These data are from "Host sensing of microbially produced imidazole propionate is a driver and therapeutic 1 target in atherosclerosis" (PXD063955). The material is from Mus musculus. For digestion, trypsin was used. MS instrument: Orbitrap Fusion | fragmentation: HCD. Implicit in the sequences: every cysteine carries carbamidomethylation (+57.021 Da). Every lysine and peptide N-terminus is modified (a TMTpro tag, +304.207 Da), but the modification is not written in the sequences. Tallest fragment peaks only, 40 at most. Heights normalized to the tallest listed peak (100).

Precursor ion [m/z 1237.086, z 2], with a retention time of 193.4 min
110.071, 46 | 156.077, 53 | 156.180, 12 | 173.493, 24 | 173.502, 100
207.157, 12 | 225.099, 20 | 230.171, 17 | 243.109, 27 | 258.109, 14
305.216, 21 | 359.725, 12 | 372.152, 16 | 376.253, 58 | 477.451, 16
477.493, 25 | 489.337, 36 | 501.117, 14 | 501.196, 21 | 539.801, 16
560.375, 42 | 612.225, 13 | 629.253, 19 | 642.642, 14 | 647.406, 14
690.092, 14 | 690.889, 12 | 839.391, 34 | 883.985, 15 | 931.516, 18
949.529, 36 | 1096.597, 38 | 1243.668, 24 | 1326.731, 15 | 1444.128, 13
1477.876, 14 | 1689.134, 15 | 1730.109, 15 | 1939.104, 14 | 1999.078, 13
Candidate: ALASNTSFFSGCSPIQEESH (confidence 99%)
Modifications: only the fixed ones | Formula: C100[13C]7H162N26[15N]2O37S | Calculated monoisotopic mass: 2472.1552 Da | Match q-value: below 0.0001 | Order taken from the database: N5-S7, S10-S13, P14-I15
Fragment matches:
110.071, 46 (immonium H) | 156.077, 53 (y1+) | 156.180, 12 (unknown) | 173.493, 24 (unknown) | 173.502, 100 (unknown)
207.157, 12 (unknown) | 225.099, 20 (y2-H2O+) | 230.171, 17 (unknown) | 243.109, 27 (y2+) | 258.109, 14 (int QE)
305.216, 21 (intact tag) | 359.725, 12 (unknown) | 372.152, 16 (y3+) | 376.253, 58 (b1+) | 477.451, 16 (unknown)
477.493, 25 (unknown) | 489.337, 36 (b2+) | 501.117, 14 (unknown) | 501.196, 21 (y4+) | 539.801, 16 (unknown)
560.375, 42 (b3+) | 612.225, 13 (y5-NH3+) | 629.253, 19 (y5+) | 642.642, 14 (unknown) | 647.406, 14 (b4+)
690.092, 14 (unknown) | 690.889, 12 (unknown) | 839.391, 34 (y7+) | 883.985, 15 (unknown) | 931.516, 18 (b7-H2O+)
949.529, 36 (b7+) | 1096.597, 38 (b8+) | 1243.668, 24 (b9+) | 1326.731, 15 (unknown) | 1444.128, 13 (unknown)
1477.876, 14 (unknown) | 1689.134, 15 (unknown) | 1730.109, 15 (unknown) | 1939.104, 14 (unknown) | 1999.078, 13 (unknown)